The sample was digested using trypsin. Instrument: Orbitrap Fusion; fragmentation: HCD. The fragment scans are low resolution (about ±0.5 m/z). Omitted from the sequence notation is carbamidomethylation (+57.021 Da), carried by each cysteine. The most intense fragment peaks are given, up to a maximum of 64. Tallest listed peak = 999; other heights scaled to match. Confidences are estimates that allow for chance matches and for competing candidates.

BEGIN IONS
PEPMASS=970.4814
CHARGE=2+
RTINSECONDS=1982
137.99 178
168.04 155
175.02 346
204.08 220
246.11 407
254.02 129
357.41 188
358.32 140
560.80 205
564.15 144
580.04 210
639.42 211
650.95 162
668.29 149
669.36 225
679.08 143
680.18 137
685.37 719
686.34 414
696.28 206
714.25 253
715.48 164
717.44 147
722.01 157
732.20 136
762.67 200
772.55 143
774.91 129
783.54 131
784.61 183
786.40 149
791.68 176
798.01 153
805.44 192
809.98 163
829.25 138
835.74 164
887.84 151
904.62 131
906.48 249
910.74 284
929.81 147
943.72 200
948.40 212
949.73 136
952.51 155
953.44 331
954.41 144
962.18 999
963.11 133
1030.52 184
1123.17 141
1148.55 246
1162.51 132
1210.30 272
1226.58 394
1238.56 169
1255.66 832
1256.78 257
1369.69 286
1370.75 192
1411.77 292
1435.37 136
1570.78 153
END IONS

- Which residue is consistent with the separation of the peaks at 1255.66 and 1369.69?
  Subtraction gives 114.03, which matches the residue mass of asparagine (N) (114.04).

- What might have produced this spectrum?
  NRVGTGEPVETDNPVEAR (prob. 99%)

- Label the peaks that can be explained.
  1255.66 b(12); 685.37 y(6); 686.34 y(6) isotope; 246.11 y(2); 1226.58 y(11); 175.02 y(1); 1369.69 b(13); 1256.78 b(12) isotope; 714.25 b(7); 696.28 b(7)-H2O; 1370.75 b(13) isotope; 1030.52 y(9); 1238.56 b(12)-NH3; 835.74 y(16)++; 1570.78 y(15); 668.29 y(6)-NH3; 254.02 b(2)-NH3